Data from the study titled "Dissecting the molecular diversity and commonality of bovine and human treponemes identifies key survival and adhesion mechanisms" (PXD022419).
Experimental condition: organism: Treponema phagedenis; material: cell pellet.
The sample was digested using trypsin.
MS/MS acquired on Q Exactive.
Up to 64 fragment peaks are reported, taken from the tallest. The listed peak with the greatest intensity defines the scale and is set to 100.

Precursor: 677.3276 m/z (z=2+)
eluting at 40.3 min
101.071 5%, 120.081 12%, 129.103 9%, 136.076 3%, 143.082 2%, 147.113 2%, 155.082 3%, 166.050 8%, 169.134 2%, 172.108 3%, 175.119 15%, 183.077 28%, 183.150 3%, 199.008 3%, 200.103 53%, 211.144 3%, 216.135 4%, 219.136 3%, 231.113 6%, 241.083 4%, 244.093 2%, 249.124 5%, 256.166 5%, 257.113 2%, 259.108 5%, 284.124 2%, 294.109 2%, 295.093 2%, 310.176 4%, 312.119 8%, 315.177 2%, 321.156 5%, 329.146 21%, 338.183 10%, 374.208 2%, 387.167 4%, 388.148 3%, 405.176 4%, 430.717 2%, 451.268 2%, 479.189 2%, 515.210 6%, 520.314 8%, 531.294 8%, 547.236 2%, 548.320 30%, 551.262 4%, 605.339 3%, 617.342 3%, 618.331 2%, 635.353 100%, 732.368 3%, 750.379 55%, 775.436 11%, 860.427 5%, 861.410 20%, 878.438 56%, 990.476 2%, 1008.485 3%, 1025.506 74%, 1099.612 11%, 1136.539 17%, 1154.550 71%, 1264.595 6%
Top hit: AQEFQDSPIYR (confident, 99%)
Molecular formula: C60H88N16O20; Theoretical neutral mass: 1352.6361 Da; Explained intensity: 84%; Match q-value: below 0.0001
Peak labels:
101.071 5% (immonium Q), 120.081 12% (immonium F), 129.103 9% (?), 136.076 3% (immonium Y), 143.082 2% (?), 147.113 2% (?), 155.082 3% (?), 166.050 8% (?), 169.134 2% (?), 172.108 3% (a2+), 175.119 15% (y1+), 183.077 28% (b2-NH3+), 183.150 3% (internal PI-CO), 199.008 3% (?), 200.103 53% (b2+), 211.144 3% (internal PI), 216.135 4% (?), 219.136 3% (?), 231.113 6% (?), 241.083 4% (?), 244.093 2% (internal QD), 249.124 5% (?), 256.166 5% (?), 257.113 2% (?), 259.108 5% (?), 284.124 2% (?), 294.109 2% (?), 295.093 2% (?), 310.176 4% (?), 312.119 8% (b3-NH3+), 315.177 2% (?), 321.156 5% (y2-NH3+), 329.146 21% (b3+), 338.183 10% (y2+), 374.208 2% (internal PIY), 387.167 4% (internal QEF-H2O), 388.148 3% (?), 405.176 4% (internal QEF), 430.717 2% (y7-H2O++), 451.268 2% (y3+), 479.189 2% (?), 515.210 6% (?), 520.314 8% (?), 531.294 8% (y4-NH3+), 547.236 2% (?), 548.320 30% (y4+), 551.262 4% (?), 605.339 3% (?), 617.342 3% (y5-H2O+), 618.331 2% (y5-NH3+), 635.353 100% (y5+), 732.368 3% (y6-H2O+), 750.379 55% (y6+), 775.436 11% (?), 860.427 5% (y7-H2O+), 861.410 20% (y7-NH3+), 878.438 56% (y7+), 990.476 2% (?), 1008.485 3% (y8-NH3+), 1025.506 74% (y8+), 1099.612 11% (?), 1136.539 17% (y9-H2O+), 1154.550 71% (y9+), 1264.595 6% (y10-H2O+)
Probable co-eluting peptide: AALMAAGESKPVQPSAPIYK/3 at m/z 677.03, with 143.082 [b2+], 147.113 [y1+], 256.166 [b3+], 310.176 [y2+], 520.314 [y4+], 775.436 [y7+], 1099.612 [y10+]